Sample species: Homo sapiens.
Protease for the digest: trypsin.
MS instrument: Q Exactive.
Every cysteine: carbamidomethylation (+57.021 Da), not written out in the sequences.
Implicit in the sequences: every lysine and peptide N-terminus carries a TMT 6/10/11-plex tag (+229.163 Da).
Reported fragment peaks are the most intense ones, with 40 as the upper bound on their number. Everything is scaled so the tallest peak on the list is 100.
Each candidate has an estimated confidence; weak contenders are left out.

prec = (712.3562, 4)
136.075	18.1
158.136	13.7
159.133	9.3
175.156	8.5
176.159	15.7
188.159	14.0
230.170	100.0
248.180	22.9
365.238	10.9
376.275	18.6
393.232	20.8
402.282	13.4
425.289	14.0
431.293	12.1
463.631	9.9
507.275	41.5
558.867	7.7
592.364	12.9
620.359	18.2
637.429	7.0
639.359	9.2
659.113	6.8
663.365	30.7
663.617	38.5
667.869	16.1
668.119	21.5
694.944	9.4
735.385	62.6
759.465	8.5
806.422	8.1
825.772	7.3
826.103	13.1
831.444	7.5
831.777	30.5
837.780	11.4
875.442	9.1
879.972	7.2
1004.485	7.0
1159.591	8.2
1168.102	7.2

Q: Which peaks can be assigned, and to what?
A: y1 +K = 376.28 | y4³⁺ +NKK = 402.28 | b1 +Y = 393.23 | b2 +N = 507.28 | b3 +L = 620.36 | b4 +D = 735.39 | b5 +A = 806.42 | y5-H3PO4²⁺ = 637.43 | y6-H3PO4²⁺ = 694.94 | y7-H3PO4²⁺ = 759.47 | b6-H3PO4 = 875.44 | b7-H3PO4 = 1004.49 | a1 = 365.24 | a3 = 592.36 | Y immonium = 136.08 | whole tag = 230.17

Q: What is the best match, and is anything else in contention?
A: YNLDAS[Phospho]EEEDS[Phospho]NKKK (0.99)

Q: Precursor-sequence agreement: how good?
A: The error is -0.1 ppm, given a calculated m/z of 712.3563.